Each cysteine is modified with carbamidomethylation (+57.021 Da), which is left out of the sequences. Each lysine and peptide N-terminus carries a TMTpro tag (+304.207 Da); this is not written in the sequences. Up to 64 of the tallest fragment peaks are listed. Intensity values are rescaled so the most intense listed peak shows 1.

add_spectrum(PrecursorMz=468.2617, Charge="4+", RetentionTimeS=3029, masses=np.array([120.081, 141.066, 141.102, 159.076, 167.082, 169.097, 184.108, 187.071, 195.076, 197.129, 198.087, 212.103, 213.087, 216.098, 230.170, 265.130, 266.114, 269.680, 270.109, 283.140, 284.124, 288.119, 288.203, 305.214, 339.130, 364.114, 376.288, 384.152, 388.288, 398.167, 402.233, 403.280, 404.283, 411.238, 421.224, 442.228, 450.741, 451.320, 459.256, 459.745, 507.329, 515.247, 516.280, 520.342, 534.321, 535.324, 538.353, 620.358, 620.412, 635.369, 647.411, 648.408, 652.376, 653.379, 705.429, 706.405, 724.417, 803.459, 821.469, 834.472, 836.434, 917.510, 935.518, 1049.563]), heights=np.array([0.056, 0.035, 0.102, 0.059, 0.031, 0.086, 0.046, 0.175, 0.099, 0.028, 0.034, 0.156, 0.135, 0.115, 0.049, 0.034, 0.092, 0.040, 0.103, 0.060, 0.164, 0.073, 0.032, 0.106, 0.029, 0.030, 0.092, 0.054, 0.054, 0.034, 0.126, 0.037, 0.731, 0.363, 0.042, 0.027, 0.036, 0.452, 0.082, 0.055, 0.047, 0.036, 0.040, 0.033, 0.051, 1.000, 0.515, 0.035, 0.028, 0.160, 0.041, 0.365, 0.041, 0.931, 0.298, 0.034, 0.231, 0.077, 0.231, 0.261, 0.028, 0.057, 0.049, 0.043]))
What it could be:
- VMLGETNPADSK (confidence 0.99)
Mods: only the fixed ones
Chemical formula: C68[13C]14H138N16[15N]4O26S
Calculated mass: 1869.0163 Da
Matched intensity: 87%
Observed mass: 1869.018 Da
Order taken from the database: none
Peak identities: 141.102 = internal PA-CO, 159.076 = internal GE-CO, 169.097 = internal PA, 184.108 = internal NP-CO, 187.071 = internal GE, 198.087 = internal TN-H2O, 212.103 = internal NP, 216.098 = internal TN, 269.680 = y2++, 270.109 = internal GET-H2O, 283.140 = internal NPA, 284.124 = internal PAD, 288.119 = internal GET, 305.214 = cleaved tag, 376.288 = a1, 398.167 = internal NPAD, 402.233 = y5-H2O++, 404.283 = b1, 411.238 = y5++, 451.320 = y1, 459.256 = y6-H2O++, 459.745 = y6-NH3++, 507.329 = a2, 520.342 = y2-H2O, 535.324 = b2, 538.353 = y2, 620.412 = a3, 635.369 = y3-H2O, 648.408 = b3, 653.379 = y3, 705.429 = b4, 706.405 = y4-H2O, 724.417 = y4, 803.459 = y5-H2O, 821.469 = y5, 834.472 = b5, 917.510 = b6-H2O, 935.518 = b6, 1049.563 = b7

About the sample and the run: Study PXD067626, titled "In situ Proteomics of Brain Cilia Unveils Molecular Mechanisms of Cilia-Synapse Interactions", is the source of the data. Sample organism: Mus musculus. Sample details: extract: streptavidin-enriched biotinylated proteins; fraction: fraction 6. The proteins had been digested by trypsin. Peptide fragmentation: HCD.